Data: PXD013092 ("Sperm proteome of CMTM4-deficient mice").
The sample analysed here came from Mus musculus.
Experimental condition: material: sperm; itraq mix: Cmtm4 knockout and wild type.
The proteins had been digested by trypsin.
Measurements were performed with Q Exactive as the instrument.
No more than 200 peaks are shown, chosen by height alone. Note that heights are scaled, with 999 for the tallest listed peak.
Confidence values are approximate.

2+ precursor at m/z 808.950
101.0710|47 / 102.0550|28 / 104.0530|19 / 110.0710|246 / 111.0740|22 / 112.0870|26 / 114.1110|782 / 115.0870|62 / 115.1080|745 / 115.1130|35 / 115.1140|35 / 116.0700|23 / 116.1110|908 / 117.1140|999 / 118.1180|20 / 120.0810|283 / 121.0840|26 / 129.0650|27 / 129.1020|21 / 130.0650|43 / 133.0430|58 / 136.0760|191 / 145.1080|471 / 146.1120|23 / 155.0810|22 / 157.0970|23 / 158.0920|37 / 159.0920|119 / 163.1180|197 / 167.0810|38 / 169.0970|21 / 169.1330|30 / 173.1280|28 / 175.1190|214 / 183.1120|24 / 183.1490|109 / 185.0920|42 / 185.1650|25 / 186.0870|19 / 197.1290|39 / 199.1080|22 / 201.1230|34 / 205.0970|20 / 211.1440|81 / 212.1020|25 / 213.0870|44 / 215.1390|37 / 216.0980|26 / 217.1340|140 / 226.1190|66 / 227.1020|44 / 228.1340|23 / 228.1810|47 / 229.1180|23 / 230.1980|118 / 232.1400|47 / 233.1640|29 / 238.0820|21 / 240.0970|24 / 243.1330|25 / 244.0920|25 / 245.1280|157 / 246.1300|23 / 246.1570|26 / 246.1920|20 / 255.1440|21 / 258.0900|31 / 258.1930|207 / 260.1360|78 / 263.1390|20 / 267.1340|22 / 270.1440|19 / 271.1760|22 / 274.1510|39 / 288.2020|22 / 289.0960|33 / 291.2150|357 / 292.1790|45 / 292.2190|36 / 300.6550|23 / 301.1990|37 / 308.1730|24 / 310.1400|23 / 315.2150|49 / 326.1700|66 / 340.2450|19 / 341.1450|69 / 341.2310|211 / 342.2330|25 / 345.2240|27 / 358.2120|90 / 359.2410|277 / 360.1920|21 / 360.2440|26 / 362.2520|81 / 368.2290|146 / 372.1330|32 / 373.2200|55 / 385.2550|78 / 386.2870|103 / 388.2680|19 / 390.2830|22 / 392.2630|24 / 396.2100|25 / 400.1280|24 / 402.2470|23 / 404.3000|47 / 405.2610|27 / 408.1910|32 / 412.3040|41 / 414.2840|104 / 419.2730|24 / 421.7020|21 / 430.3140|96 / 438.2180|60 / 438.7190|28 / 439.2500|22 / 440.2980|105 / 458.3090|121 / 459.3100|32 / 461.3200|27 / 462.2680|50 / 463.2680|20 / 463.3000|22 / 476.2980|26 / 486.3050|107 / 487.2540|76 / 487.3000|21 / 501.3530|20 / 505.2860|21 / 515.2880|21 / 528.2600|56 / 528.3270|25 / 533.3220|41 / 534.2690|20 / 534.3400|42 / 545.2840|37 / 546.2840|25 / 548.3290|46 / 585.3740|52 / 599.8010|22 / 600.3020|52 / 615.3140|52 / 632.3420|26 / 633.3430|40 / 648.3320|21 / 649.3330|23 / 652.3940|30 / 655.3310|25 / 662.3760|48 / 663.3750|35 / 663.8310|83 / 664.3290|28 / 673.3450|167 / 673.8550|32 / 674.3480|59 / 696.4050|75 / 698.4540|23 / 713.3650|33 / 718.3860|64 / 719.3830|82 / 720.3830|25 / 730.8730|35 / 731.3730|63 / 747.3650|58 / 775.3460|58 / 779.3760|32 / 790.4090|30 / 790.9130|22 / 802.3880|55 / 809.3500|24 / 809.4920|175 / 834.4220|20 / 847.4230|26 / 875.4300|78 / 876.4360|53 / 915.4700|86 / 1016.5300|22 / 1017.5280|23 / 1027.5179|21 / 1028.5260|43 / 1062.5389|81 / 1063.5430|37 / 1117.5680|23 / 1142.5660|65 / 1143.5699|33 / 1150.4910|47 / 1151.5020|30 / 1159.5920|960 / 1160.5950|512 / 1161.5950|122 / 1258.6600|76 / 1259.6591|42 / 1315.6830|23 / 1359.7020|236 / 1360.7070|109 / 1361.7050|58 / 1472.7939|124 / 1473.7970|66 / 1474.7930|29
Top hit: [+144.1021]-ITVPFLEQC[+57.0215]PIR
Reliability: near certain
Mods: an iTRAQ 4-plex tag on the N-terminus and carbamidomethylation on C9
Molecular formula: C71[13C]3H121N18[15N]O19S
Share of listed intensity explained: 63%
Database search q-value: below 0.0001
Taxon: Mus musculus
Order taken from the database: none
Fragment ions: 101.0710 is imm. Q, 102.0550 is imm. E, 112.0870 is imm. R-NH3, 114.1110 is reporter, 115.1080 is reporter, 115.1130 is reporter, 115.1140 is reporter, 116.1110 is reporter, 117.1140 is reporter, 118.1180 is reporter isotope, 120.0810 is imm. F, 121.0840 is imm. F isotope, 133.0430 is imm. C(cam), 145.1080 is whole tag, 146.1120 is whole tag isotope, 158.0920 is y1-NH3, 169.1330 is int VP-CO, 173.1280 is int TV-CO, 175.1190 is y1, 183.1120 is int TV-H2O, 183.1490 is int PI-CO, 197.1290 is int VP, 201.1230 is int TV, 211.1440 is int PI, 215.1390 is int LE-CO, 217.1340 is int PF-CO, 230.1980 is a1, 243.1330 is int LE, 245.1280 is int PF, 246.1300 is int PF isotope, 258.0900 is int C[+57.0215]P, 258.1930 is b1, 271.1760 is y2-NH3, 288.2020 is y2, 289.0960 is int QC[+57.0215], 341.2310 is b2-H2O, 342.2330 is b2-H2O isotope, 358.2120 is int PFL, 359.2410 is b2, 360.2440 is b2 isotope, 368.2290 is y3-NH3, 385.2550 is y3, 430.3140 is a3, 440.2980 is b3-H2O, 458.3090 is b3, 459.3100 is b3 isotope, 487.2540 is int PFLE, 528.2600 is y4-NH3, 545.2840 is y4, 546.2840 is y4 isotope, 615.3140 is int PFLEQ, 673.3450 is y5, 674.3480 is y5 isotope, 775.3460 is int PFLEQC[+57.0215], 802.3880 is y6, 915.4700 is y7, 1062.5389 is y8, 1063.5430 is y8 isotope, 1142.5660 is y9-NH3, 1143.5699 is y9-NH3 isotope, 1159.5920 is y9, 1160.5950 is y9 isotope, 1161.5950 is y9 2nd isotope, 1258.6600 is y10, 1259.6591 is y10 isotope, 1359.7020 is y11, 1360.7070 is y11 isotope, 1361.7050 is y11 2nd isotope